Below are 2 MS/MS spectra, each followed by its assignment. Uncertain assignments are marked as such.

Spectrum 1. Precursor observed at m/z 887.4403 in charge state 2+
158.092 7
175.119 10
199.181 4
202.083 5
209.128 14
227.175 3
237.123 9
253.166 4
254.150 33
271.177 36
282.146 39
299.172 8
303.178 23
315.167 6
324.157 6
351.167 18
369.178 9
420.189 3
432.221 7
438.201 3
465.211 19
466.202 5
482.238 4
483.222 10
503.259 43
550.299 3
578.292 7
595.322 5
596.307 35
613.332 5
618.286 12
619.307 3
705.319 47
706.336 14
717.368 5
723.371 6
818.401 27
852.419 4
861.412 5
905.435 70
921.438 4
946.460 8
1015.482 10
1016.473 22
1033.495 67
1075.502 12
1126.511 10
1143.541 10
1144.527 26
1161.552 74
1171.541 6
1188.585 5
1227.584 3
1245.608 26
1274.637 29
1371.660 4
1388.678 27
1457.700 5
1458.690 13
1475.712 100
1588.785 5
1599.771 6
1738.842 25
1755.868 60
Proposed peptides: not identified
Measured neutral mass: 1772.866 Da

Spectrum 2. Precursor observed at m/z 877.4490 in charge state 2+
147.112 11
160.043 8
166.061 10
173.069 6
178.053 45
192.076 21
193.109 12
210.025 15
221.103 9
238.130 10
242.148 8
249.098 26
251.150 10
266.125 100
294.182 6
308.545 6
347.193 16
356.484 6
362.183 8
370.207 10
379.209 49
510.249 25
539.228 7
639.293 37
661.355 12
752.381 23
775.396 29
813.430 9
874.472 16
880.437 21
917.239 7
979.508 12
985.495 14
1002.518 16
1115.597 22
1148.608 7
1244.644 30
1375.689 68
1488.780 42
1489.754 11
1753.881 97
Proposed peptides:
1. [+57.0215]-AHLMEIQVNGGTVAEK [0.70]
2. AH[+57.0215]LMEIQVNGGTVAEK [0.15]
The doubt is over which residue is modified.
Measured neutral mass: 1752.883 Da
Matched peaks under the best match: {"266.125": "b2", "1375.689": "y13", "379.209": "b3", "1488.780": "y14", "639.293": "b5", "1244.644": "y12", "775.396": "y8", "510.249": "b4", "752.381": "b6", "1115.597": "y11", "880.437": "b7", "1002.518": "y10", "874.472": "y9", "347.193": "y3", "985.495": "y10-NH3", "661.355": "y7", "979.508": "b8", "147.112": "y1", "251.150": "int HL", "238.130": "a2", "813.430": "y15++"}

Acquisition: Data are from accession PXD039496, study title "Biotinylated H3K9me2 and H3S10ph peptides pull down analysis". organism=Mus musculus. The proteins underwent trypsin digestion. The instrument was Orbitrap Fusion Lumos. Charge deconvolution was applied to those fragments whose charge was readable.